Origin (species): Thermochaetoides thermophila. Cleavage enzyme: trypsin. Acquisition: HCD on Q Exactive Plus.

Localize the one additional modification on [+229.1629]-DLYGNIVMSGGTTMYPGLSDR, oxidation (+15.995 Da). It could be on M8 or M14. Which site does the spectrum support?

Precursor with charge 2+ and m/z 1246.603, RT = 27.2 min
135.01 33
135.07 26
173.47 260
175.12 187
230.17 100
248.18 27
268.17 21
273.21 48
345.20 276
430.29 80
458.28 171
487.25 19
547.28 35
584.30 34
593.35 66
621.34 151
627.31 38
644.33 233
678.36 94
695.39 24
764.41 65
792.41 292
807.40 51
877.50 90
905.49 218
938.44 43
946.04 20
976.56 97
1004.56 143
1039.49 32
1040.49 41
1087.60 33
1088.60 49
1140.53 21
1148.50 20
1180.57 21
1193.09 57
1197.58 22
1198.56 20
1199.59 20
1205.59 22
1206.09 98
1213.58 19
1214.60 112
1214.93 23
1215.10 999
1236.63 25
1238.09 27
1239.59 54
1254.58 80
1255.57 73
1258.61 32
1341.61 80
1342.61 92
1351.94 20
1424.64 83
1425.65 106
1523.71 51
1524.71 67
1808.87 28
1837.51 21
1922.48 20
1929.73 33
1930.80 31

Modification site M8, peptide [+229.1629]-DLYGNIVM[+15.9949]SGGTTMYPGLSDR. The observation of y8 at 938.44, y12 at 1254.58 and y13 at 1341.61 is consistent with M8 and inconsistent with M14.

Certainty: 99%
Peak labels: 175.12 is y1; 230.17 is whole tag; 268.17 is internal PGL; 345.20 is b1; 430.29 is a2; 458.28 is b2; 547.28 is y5; 593.35 is a3; 621.34 is b3; 627.31 is y6-NH3; 644.33 is y6; 678.36 is b4; 764.41 is a5; 792.41 is b5; 807.40 is y7; 877.50 is a6; 905.49 is b6; 938.44 is y8; 976.56 is a7; 1004.56 is b7; 1039.49 is y9; 1040.49 is y9 M+1; 1140.53 is y10; 1214.60 is precursor-CH4SO++; 1238.09 is precursor-NH3++; 1254.58 is y12; 1341.61 is y13; 1342.61 is y13 M+1; 1424.64 is y14-CH4SO; 1425.65 is y14-CH4SO M+1; 1523.71 is y15-CH4SO; 1524.71 is y15-CH4SO M+1